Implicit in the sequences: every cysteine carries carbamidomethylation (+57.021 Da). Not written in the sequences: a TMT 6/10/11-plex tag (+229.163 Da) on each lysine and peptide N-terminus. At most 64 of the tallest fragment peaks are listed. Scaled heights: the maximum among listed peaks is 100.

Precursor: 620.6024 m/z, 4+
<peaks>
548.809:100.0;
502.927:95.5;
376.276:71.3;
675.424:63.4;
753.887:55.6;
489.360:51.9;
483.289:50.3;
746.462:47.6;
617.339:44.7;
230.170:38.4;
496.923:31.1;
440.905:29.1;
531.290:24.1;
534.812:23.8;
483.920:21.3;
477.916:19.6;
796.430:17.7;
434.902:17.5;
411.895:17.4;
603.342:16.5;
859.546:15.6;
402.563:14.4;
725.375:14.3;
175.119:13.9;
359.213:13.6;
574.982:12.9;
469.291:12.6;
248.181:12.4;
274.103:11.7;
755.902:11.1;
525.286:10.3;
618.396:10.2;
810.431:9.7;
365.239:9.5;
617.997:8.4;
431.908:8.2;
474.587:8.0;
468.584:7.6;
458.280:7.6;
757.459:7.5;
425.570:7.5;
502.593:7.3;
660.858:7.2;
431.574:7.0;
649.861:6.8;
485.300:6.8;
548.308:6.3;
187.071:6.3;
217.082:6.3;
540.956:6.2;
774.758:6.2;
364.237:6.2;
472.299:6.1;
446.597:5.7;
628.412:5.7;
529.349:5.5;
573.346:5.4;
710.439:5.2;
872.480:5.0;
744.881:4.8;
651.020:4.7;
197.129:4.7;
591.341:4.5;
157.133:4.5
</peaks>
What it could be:
  EVLRIEPDRAQADEVLQLR (90%)
Modifications: only the fixed ones
Elemental formula: C104[13C]4H184N31[15N]O34
Bonds covered: 11 of 18
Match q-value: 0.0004
Protein match: Periplakin (PPL, O60437)
Order not fixed by the main ion series: L3-R4, I5-E6, P7-D8, A10-A12, L16-L18
Fragment assignments:
<peaks>
548.809:100.0 "n/a";
502.927:95.5 "n/a";
376.276:71.3 "n/a";
675.424:63.4 "n/a";
753.887:55.6 "n/a";
489.360:51.9 "n/a";
483.289:50.3 "n/a";
746.462:47.6 "n/a";
617.339:44.7 "n/a";
230.170:38.4 "whole tag";
496.923:31.1 "n/a";
440.905:29.1 "n/a";
531.290:24.1 "n/a";
534.812:23.8 "n/a";
483.920:21.3 "n/a";
477.916:19.6 "n/a";
796.430:17.7 "n/a";
434.902:17.5 "n/a";
411.895:17.4 "n/a";
603.342:16.5 "n/a";
859.546:15.6 "n/a";
402.563:14.4 "n/a";
725.375:14.3 "n/a";
175.119:13.9 "y1";
359.213:13.6 "b1";
574.982:12.9 "b13^3";
469.291:12.6 "n/a";
248.181:12.4 "n/a";
274.103:11.7 "n/a";
755.902:11.1 "y13^2";
525.286:10.3 "n/a";
618.396:10.2 "n/a";
810.431:9.7 "n/a";
365.239:9.5 "n/a";
617.997:8.4 "b14^3";
431.908:8.2 "n/a";
474.587:8.0 "n/a";
468.584:7.6 "n/a";
458.280:7.6 "b2";
757.459:7.5 "y6";
425.570:7.5 "n/a";
502.593:7.3 "n/a";
660.858:7.2 "n/a";
431.574:7.0 "n/a";
649.861:6.8 "y11^2";
485.300:6.8 "b6^2";
548.308:6.3 "n/a";
187.071:6.3 "n/a";
217.082:6.3 "n/a";
540.956:6.2 "n/a";
774.758:6.2 "n/a";
364.237:6.2 "b4^2";
472.299:6.1 "n/a";
446.597:5.7 "b9^3";
628.412:5.7 "y5";
529.349:5.5 "y4";
573.346:5.4 "n/a";
710.439:5.2 "b4-NH3";
872.480:5.0 "y7";
744.881:4.8 "n/a";
651.020:4.7 "b15^3";
197.129:4.7 "n/a";
591.341:4.5 "b8^2";
157.133:4.5 "n/a"
</peaks>

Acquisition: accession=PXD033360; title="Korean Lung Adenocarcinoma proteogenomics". The biological source of the sample is Homo sapiens. Recorded for this sample: material: lung tissue; clinical group: never-smoker lung adenocarcinoma without EGFR or ALK alteration; extract: tryptic peptides, high-pH reversed-phase fraction, global proteome; fraction: 8. The proteins had been digested by trypsin. Spectra were recorded on Q Exactive using HCD fragmentation.